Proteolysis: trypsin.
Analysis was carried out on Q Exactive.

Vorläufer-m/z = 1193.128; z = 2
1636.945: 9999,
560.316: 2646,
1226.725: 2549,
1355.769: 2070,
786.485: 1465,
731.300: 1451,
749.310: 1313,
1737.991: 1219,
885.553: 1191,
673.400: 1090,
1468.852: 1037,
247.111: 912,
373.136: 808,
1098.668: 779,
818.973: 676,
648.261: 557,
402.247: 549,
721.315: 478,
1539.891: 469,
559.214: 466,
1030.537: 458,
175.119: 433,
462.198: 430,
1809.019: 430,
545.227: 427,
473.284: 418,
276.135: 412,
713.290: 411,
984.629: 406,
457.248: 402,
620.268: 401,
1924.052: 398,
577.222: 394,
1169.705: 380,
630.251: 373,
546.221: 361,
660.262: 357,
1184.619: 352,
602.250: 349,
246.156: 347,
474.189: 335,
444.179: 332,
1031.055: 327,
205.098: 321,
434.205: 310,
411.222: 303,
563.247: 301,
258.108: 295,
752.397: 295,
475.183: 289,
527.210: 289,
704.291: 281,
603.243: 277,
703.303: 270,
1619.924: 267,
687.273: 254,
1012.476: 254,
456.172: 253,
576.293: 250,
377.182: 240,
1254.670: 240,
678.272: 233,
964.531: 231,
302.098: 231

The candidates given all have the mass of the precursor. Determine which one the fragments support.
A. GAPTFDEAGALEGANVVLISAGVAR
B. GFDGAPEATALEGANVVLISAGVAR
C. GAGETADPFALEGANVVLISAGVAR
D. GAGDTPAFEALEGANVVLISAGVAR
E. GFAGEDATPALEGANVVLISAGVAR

E. The b and y ions that match come to 15 for A, 17 for B, 16 for C, 15 for D and 26 for E.

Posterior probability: 0.99
Assignments: y1 = 175.119, b2 = 205.098, y2 = 246.156, int AGE = 258.108, b3 = 276.135, int GED = 302.098, int AGED = 373.136, y4 = 402.247, int PALE = 411.222, a5 = 434.205, b5 = 462.198, y5 = 473.284, b6-H2O = 559.214, y6 = 560.316, b6 = 577.222, a7 = 620.268, b7-H2O = 630.251, b7 = 648.261, y7 = 673.400, a8 = 721.315, b8-H2O = 731.300, b8 = 749.310, y8 = 786.485, y17^2 = 818.973, y9 = 885.553, y10 = 984.629, b11-H2O = 1012.476, y11 = 1098.668, y12 = 1169.705, parent-NH3^2 = 1184.619, y13 = 1226.725, y14 = 1355.769, y15 = 1468.852, y16 = 1539.891, y17-NH3 = 1619.924, y17 = 1636.945, y18 = 1737.991, y19 = 1809.019, y20 = 1924.052